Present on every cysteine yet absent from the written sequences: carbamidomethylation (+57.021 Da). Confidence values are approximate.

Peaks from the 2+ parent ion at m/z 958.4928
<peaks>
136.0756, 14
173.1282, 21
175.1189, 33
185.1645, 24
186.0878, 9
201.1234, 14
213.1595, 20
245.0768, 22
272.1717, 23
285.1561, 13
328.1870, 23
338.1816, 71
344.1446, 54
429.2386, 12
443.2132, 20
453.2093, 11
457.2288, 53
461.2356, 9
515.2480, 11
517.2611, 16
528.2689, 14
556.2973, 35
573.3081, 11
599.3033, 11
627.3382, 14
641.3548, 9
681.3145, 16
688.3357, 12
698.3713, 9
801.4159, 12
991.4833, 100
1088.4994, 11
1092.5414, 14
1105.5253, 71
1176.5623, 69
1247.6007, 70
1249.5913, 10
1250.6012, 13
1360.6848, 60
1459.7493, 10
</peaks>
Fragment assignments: immonium Y (136.0756); y1 (175.1189); a2 (185.1645); int. AN (186.0878); b2 (213.1595); int. DE (245.0768); b3 (328.1870); y2 (338.1816); int. VDE (344.1446); int. VDEV (443.2132); y3 (453.2093); b4 (457.2288); b5 (556.2973); y5 (681.3145); y8 (991.4833); y9-NH3 (1088.4994); y9 (1105.5253); y10 (1176.5623); y11 (1247.6007); y12 (1360.6848); y13 (1459.7493)
Top hit: IVDEVLAANPNVVEDYR
ID confidence: almost certain
PTMs: none
Formula: C84H134N22O29
Calculated mass: 1914.9687 Da
Precursor mass error: +1.2 ppm
Explained intensity: 76%
Bond coverage: 12 of 16
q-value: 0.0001
Order not shown by the fragments: I1-V2, P10-V12, V13-E14

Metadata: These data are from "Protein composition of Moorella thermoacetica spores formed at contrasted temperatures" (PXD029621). This one is from Moorella thermoacetica ATCC 39073. The study asks how sporulation temperature affects the structure and protein composition of Moorella thermoacetica spores. Spores were produced at the optimal (55 °C) or low-limit (45 °C) temperature, and total spore protein extracts were compared by label-free shotgun proteomics on three biological replicates per temperature. Conditions of this sample: strain: ATCC 39073; material: spores; treatment: sporulation at 55 °C; medium: meat liver agar; extract: total spore protein extract. Proteolysis: trypsin. MS2 spectra: HCD, acquired on Exactive Plus.